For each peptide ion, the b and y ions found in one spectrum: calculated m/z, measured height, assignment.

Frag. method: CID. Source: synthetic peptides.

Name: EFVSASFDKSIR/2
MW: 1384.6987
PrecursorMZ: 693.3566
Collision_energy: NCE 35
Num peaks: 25
277.118 24 b2
288.203 2 y2
375.235 19 y3
376.187 8 b3
383.216 1 y6++
426.732 6 y7++
462.251 10 y8++
463.219 7 b4
503.330 59 y4
505.767 48 y9++
506.243 12 b9++
534.256 6 b5
555.301 76 y10++
618.357 85 y5
621.288 3 b6
628.835 38 y11++
765.425 30 y6
852.457 93 y7
883.383 13 b8
923.495 48 y8
1010.527 100 y9
1011.478 43 b9
1098.510 3 b10
1109.595 27 y10
1211.594 8 b11

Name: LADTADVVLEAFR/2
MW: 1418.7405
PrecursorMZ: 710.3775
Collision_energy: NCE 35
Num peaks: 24
300.155 8 b3
322.187 24 y2
393.224 35 y3
401.203 10 b4
472.240 21 b5
474.761 5 y8++
522.267 76 y4
587.267 16 b6
618.317 5 y11++
635.351 86 y5
653.836 2 y12++
686.336 47 b7
734.420 100 y6
785.404 41 b8
833.488 32 y7
898.488 34 b9
948.515 87 y8
1019.552 27 y9
1027.531 20 b10
1098.568 23 b11
1120.600 13 y10
1235.627 23 y11
1245.636 9 b12
1306.664 2 y12

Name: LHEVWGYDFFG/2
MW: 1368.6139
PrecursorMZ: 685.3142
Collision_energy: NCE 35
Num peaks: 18
223.108 11 y2
251.150 2 b2
370.176 3 y3
380.193 4 b3
479.261 12 b4
485.203 8 y4
500.730 2 b8++
574.264 26 b9++
628.772 3 y10++
648.266 100 y5
665.341 16 b5
705.288 7 y6
722.362 5 b6
885.425 34 b7
891.367 18 y7
1000.452 14 b8
1119.478 1 y9
1147.521 54 b9

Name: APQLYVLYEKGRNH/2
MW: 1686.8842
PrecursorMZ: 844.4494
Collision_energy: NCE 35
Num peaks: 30
270.120 4 y2
297.156 4 b3
410.240 11 b4
426.221 5 y3
483.242 41 y4
558.301 3 y9++
573.303 20 b5
603.332 5 b10++
611.337 46 y5
639.833 6 y10++
672.372 35 b6
696.375 10 y11++
709.893 20 b12++
740.380 54 y6
760.404 23 y12++
766.915 100 b13++
785.456 32 b7
808.931 33 y13++
903.443 77 y7
948.519 22 b8
1016.527 85 y8
1077.562 28 b9
1115.596 66 y9
1205.656 13 b10
1262.678 11 b11
1278.659 41 y10
1391.743 14 y11
1418.779 18 b12
1519.802 5 y12
1532.822 15 b13

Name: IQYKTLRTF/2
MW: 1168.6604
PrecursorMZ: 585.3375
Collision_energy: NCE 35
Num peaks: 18
242.150 33 b2
267.134 2 y2
383.235 2 y6++
405.213 13 b3
423.235 10 y3
452.274 15 b7++
464.766 27 y7++
502.798 19 b8++
528.795 19 y8++
533.308 4 b4
536.319 19 y4
634.356 6 b5
637.367 62 y5
747.440 3 b6
765.462 37 y6
903.541 4 b7
928.525 100 y7
1056.584 1 y8

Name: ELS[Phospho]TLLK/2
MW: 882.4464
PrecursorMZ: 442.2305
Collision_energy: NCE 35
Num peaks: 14
147.113 100 y1
237.668 22 y4++
243.134 21 b2
260.197 95 y2
321.167 9 y5++
373.281 73 y3
377.709 21 y6++
410.132 30 b3
474.329 8 y4
511.180 4 b4
624.264 43 b5
641.327 78 y5
737.348 30 b6
754.411 20 y6

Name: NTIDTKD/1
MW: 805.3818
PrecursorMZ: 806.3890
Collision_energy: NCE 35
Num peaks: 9
262.140 15 y2
329.182 32 b3
363.187 83 y3
444.209 37 b4
478.214 48 y4
545.257 100 b5
591.298 32 y5
673.352 49 b6
692.346 18 y6

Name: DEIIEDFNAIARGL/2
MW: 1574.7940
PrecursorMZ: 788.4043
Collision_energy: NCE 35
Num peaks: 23
245.077 7 b2
345.224 21 y3
358.161 21 b3
416.262 52 y4
471.245 17 b4
529.346 21 y5
600.288 24 b5
609.828 7 y11++
666.370 17 y12++
694.346 100 b12++
714.426 28 y7
715.314 21 b6
722.857 66 b13++
730.891 7 y13++
861.494 10 y8
862.383 21 b7
976.426 31 b8
1047.463 28 b9
1105.564 41 y10
1160.547 48 b10
1218.648 21 y11
1231.584 28 b11
1387.685 7 b12

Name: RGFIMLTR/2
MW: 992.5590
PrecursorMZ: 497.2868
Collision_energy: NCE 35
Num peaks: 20
175.119 57 y1
214.130 8 b2
260.649 3 y4++
276.167 8 y2
303.165 3 b5++
317.191 3 y5++
359.707 3 b6++
361.198 5 b3
389.251 9 y3
390.725 6 y6++
410.231 10 b7++
419.236 3 y7++
474.282 42 b4
520.291 21 y4
605.323 61 b5
633.375 19 y5
718.407 90 b6
780.444 62 y6
819.455 88 b7
837.465 100 y7